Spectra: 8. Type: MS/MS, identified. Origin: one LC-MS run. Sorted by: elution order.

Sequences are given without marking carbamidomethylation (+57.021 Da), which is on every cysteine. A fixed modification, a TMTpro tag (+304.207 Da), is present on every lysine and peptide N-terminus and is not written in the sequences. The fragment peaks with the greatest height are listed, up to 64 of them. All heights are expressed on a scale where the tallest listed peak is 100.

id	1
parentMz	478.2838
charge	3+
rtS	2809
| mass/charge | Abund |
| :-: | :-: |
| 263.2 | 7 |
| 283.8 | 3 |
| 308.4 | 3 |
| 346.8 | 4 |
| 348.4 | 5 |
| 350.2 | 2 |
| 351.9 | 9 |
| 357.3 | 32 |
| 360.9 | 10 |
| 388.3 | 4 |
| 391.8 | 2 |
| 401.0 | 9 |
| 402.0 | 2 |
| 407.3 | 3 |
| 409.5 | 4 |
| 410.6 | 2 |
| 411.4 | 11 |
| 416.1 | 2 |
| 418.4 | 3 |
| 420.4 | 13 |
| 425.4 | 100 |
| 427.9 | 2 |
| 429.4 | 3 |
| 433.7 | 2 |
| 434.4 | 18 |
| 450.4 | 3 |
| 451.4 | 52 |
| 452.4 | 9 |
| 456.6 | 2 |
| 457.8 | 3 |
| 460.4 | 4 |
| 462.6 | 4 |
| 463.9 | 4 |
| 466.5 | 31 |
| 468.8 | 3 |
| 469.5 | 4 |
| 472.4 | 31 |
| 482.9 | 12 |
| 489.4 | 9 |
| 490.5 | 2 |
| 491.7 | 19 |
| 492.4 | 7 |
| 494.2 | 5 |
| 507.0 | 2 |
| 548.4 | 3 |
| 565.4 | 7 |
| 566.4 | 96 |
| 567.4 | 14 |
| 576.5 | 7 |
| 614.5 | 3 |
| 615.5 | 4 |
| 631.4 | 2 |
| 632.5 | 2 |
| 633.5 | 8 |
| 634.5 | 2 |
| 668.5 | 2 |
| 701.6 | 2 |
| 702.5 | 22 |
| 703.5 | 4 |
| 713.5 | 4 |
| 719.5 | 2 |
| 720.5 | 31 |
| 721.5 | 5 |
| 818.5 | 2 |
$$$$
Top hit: LASGSFDK 99%
Matched intensity: 77%
Explained peaks: 451.4 y1; 566.4 y2; 713.5 y3; 357.3 y3(2+); 401.0 y4(2+); 429.4 y5(2+); 418.4 b1; 489.4 b2; 576.5 b3; 633.5 b4; 720.5 b5; 360.9 b5(2+); 491.7 b7(2+); 420.4 y5-H2O(2+); 615.5 b4-H2O; 702.5 b5-H2O; 351.9 b5-H2O(2+); 425.4 b6-H2O(2+); 482.9 b7-H2O(2+); 434.4 b6(2+) or y1-NH3; 472.4 p-H2O(3+); 452.4 y1 iso1; 490.5 b2 iso1; 567.4 y2 iso1; 634.5 b4 iso1; 703.5 b5-H2O iso1; 721.5 b5 iso1

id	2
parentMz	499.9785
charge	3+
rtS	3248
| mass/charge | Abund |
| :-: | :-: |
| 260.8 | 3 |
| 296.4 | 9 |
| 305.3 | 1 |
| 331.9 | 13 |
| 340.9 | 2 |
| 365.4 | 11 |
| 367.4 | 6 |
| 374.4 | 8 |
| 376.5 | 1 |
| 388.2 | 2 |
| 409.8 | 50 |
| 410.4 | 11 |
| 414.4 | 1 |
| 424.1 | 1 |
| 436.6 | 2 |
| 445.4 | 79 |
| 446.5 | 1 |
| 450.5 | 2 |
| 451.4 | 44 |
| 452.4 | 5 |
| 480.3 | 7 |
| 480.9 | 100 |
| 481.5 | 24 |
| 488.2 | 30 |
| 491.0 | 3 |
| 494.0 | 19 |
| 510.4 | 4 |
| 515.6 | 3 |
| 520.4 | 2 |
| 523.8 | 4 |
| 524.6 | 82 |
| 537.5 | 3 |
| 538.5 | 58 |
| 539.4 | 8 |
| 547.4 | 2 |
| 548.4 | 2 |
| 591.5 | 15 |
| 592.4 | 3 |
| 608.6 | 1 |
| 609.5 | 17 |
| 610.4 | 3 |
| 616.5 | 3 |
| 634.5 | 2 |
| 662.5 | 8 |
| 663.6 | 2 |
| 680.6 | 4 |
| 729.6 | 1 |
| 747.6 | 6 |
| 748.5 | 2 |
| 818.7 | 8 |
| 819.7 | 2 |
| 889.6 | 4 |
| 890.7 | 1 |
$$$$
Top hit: EISLAAASK 99%
Matched intensity: 82%
Protein match: E3 ubiquitin-protein ligase MYCBP2 (MYCBP2, O75592)
Explained peaks: 451.4 y1; 538.5 y2; 609.5 y3; 680.6 y4; 340.9 y4(2+); 547.4 b2; 634.5 b3; 747.6 b4; 374.4 b4(2+); 818.7 b5; 409.8 b5(2+); 889.6 b6; 445.4 b6(2+); 480.9 b7(2+); 524.6 b8(2+); 591.5 y3-H2O; 662.5 y4-H2O; 331.9 y4-H2O(2+); 367.4 y5-H2O(2+); 616.5 b3-H2O; 365.4 b4-H2O(2+); 494.0 p-H2O(3+); 452.4 y1 iso1; 539.4 y2 iso1; 610.4 y3 iso1; 663.6 y4-H2O iso1; 748.5 b4 iso1; 819.7 b5 iso1; 890.7 b6 iso1

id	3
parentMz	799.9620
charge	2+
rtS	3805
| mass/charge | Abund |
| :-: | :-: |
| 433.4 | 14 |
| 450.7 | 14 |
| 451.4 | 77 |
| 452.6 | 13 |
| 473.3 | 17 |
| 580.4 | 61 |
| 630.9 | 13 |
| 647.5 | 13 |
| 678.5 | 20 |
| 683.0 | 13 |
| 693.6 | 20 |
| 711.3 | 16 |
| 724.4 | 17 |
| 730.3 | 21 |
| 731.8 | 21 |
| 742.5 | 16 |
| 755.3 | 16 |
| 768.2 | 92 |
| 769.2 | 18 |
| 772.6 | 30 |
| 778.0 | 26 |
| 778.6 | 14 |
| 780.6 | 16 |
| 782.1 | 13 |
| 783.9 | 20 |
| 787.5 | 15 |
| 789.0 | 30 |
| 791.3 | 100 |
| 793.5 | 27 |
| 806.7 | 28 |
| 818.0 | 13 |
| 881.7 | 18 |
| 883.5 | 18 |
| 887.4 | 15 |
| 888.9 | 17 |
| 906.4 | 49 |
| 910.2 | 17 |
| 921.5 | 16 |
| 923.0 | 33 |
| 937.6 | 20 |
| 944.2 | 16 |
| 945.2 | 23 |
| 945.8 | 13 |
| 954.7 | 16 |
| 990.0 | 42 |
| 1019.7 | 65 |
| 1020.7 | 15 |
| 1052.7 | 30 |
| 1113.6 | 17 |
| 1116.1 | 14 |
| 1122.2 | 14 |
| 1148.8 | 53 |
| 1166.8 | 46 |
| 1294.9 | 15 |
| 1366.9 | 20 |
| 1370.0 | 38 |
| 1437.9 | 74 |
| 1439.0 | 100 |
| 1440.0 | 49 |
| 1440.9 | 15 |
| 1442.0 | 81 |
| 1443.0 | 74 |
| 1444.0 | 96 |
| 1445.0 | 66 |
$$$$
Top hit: QNMDLLEK 99%
Matched intensity: 28%
Protein match: TBC1 domain family member 4 (TBC1D4, O60343)
Explained peaks: 451.4 y1; 580.4 y2; 693.6 y3; 806.7 y4; 1052.7 y6; 1166.8 y7; 433.4 b1; 678.5 b3; 793.5 b4; 1019.7 b6; 1148.8 b7; 791.3 p-H2O(2+); 1020.7 b6 iso1

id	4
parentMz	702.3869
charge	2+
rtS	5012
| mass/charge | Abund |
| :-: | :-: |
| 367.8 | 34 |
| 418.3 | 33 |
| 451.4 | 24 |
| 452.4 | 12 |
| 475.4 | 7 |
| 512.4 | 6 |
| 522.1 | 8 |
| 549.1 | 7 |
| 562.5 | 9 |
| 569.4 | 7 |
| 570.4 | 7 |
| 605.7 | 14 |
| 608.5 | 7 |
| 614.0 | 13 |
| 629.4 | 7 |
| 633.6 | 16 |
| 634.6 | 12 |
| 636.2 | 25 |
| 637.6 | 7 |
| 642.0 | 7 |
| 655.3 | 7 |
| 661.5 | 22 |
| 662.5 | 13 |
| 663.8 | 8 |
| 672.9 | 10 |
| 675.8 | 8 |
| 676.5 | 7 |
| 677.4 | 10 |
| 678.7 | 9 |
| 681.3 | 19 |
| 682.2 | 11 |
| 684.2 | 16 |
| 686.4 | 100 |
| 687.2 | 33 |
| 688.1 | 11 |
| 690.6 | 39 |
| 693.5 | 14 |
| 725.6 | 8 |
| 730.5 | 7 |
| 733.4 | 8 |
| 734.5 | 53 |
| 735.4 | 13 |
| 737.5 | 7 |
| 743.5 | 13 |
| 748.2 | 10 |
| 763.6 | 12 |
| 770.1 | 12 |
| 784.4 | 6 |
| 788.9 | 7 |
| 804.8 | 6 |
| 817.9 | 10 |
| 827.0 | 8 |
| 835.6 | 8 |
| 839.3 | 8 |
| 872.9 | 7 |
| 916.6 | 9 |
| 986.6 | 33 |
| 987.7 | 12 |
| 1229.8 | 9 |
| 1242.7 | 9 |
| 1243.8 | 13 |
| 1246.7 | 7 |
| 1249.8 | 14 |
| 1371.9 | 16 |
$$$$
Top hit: LGWPLDQDR 90%
Matched intensity: 16%
Protein match: PHD finger protein 20 (PHF20, Q9BVI0)
Explained peaks: 418.3 y3; 743.5 y6; 475.4 b2; 661.5 b3; 1229.8 b8; 629.4 y5-NH3; 730.5 a4; 986.6 b6 or y8; 693.5 p-H2O(2+)

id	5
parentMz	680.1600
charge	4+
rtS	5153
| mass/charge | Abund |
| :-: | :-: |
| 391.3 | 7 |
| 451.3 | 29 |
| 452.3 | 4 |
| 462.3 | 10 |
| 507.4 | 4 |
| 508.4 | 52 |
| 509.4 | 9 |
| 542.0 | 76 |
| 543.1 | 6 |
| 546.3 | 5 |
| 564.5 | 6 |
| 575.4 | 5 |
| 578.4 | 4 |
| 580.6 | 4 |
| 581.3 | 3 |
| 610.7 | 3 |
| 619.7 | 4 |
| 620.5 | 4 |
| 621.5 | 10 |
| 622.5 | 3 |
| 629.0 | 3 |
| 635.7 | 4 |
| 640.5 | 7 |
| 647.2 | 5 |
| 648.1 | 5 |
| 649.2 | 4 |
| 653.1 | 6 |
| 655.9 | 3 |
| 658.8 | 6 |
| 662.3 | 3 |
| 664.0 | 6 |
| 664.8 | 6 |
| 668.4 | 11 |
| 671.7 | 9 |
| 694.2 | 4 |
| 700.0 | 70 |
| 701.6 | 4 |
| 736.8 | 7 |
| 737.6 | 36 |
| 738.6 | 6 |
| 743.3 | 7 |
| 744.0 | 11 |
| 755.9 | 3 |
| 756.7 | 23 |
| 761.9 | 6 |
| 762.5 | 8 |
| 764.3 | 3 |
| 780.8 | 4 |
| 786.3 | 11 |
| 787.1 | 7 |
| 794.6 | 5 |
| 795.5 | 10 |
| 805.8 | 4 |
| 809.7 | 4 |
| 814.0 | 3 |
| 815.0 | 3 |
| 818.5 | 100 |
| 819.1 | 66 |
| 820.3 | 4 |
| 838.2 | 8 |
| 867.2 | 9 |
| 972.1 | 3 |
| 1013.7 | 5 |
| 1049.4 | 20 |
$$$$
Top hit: KGNAIDEADIPPPVAIGK 99%
Matched intensity: 47%
Protein match: Coiled-coil and C2 domain-containing protein 1A (CC2D1A, Q6P1N0)
Explained peaks: 451.3 y1; 508.4 y2; 621.5 y3; 542.0 y8(2+); 755.9 y12(2+); 737.6 b1; 794.6 b2; 818.5 b10(2+); 867.2 b11(2+); 1013.7 b14(2+); 1049.4 b15(2+); 452.3 y1 iso1; 509.4 y2 iso1; 622.5 y3 iso1; 738.6 b1 iso1

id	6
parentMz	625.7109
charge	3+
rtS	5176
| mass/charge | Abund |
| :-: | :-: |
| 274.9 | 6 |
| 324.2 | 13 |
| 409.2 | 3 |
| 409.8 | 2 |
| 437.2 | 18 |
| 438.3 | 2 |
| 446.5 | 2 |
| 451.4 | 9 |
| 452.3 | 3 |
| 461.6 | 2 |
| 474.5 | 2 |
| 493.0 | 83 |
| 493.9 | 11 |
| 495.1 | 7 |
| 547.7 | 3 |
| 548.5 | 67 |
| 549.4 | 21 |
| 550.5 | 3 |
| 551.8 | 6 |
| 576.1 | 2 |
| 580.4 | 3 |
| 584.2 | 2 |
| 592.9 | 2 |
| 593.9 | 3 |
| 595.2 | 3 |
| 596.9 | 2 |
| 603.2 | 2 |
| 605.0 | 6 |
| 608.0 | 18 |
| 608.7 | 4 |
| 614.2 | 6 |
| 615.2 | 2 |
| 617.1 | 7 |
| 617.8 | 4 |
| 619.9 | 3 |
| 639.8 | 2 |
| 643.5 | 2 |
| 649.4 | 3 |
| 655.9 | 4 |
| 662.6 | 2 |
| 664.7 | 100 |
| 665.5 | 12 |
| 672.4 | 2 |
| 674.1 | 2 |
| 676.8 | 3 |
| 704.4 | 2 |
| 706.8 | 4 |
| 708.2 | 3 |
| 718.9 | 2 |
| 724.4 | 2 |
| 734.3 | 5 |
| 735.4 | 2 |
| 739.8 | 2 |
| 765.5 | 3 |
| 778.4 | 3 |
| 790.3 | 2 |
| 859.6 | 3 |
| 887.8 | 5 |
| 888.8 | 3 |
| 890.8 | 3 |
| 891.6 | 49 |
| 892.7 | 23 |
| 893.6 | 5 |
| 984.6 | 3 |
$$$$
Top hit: VSATDLPPELPK 99%
Matched intensity: 65%
Protein match: B-cell lymphoma 6 protein (BCL6, P41182)
Explained peaks: 451.4 y1; 548.5 y2; 887.8 y5; 984.6 y6; 493.0 y6(2+); 778.4 b5; 891.6 b6; 608.0 b9(2+); 664.7 b10(2+); 437.2 b6-H2O(2+); 452.3 y1 iso1; 888.8 y5 iso1; 892.7 b6 iso1

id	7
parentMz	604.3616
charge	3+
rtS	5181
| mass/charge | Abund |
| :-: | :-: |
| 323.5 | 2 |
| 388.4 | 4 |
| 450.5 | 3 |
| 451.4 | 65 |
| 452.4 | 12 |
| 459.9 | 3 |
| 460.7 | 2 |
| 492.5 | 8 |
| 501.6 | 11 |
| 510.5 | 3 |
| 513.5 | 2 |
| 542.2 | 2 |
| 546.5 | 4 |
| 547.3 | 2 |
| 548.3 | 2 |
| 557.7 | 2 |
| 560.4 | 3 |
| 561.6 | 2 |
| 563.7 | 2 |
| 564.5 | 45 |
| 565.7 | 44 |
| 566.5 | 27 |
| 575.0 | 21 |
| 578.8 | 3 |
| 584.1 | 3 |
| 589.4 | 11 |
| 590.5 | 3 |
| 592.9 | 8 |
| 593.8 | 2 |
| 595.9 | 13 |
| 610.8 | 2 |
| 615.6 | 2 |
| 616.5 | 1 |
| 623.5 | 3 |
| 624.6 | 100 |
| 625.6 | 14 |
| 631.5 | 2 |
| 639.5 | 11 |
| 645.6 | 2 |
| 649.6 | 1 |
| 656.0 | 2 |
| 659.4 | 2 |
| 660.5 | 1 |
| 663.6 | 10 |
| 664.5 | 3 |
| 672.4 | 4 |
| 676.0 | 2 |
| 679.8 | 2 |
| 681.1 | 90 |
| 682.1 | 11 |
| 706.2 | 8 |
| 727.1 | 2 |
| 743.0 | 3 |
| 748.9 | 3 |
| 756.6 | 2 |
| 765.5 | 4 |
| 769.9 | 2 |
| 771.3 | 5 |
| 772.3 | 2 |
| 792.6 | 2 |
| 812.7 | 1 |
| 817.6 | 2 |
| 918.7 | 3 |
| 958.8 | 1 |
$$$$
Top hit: GGGLPMTTEVLK 99%
Matched intensity: 64%
Protein match: Pleckstrin homology domain-containing family A member 2 (PLEKHA2, Q9HB19)
Explained peaks: 451.4 y1; 564.5 y2; 663.6 y3; 792.6 y4; 589.4 b4; 817.6 b6; 918.7 b7; 459.9 b7(2+); 510.5 b8(2+); 575.0 b9(2+); 624.6 b10(2+); 681.1 b11(2+); 546.5 y2-H2O; 645.6 y3-H2O; 501.6 b8-H2O(2+); 452.4 y1 iso1; 547.3 y2-H2O iso1; 590.5 b4 iso1; 664.5 y3 iso1

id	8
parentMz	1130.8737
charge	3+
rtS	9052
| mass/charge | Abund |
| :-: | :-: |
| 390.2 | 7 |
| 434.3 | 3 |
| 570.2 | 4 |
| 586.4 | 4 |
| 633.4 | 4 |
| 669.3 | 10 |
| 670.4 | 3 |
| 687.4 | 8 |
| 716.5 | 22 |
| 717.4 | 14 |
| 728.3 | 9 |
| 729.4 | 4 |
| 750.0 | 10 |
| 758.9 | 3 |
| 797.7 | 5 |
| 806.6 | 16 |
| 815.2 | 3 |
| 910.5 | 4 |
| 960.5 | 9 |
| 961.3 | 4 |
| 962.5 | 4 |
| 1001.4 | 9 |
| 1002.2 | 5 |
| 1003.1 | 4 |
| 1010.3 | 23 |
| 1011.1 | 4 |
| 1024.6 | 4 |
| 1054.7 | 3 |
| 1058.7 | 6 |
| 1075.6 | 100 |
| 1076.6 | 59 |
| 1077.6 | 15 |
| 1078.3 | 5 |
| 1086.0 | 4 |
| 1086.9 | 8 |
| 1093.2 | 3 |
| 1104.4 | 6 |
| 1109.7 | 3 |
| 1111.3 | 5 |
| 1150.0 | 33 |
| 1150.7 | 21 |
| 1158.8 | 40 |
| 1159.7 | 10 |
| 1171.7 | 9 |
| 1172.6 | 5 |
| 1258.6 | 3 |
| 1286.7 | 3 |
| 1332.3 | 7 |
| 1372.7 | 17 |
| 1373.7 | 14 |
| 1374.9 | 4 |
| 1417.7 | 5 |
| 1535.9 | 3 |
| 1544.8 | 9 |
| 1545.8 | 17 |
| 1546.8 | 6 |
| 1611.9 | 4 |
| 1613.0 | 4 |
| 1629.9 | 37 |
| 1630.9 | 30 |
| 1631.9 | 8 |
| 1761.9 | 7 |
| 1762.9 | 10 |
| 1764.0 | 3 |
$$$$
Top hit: EAQYNNFSGNSLPEYPTVPSYPGSGQWP 90%
Matched intensity: 60%
Protein match: Secretory carrier-associated membrane protein 4 (SCAMP4, Q969E2)
Explained peaks: 728.3 y7; 1075.6 y10; 1372.7 y13; 1535.9 y14; 1761.9 y16; 434.3 b1; 633.4 b3; 910.5 b5; 1024.6 b6; 1171.7 b7; 1629.9 b12; 1010.3 b15(2+); 1158.8 b18(2+); 1332.3 b21(2+); 960.5 y9-H2O; 1611.9 b12-H2O; 1150.0 b18-H2O(2+); 729.4 y7 iso1; 961.3 y9-H2O iso1; 1076.6 y10 iso1; 1172.6 b7 iso1; 1373.7 y13 iso1; 1630.9 b12 iso1; 1762.9 y16 iso1

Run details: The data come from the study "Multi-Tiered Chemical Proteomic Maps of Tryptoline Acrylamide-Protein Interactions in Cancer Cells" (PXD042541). organism=Homo sapiens. The study maps protein targets of stereochemically defined, alkyne-tagged tryptoline acrylamide electrophiles (stereoprobes) in human cancer cells. It combines protein-directed and cysteine-directed activity-based protein profiling of compound-treated cells. Each run appears to combine several compound treatments in one multiplexed sample. Sample details: strain: Ramos; material: cells. Cleavage enzyme: trypsin. How were the ions fragmented? By CID. Expect fragment mass errors of up to 0.5 m/z.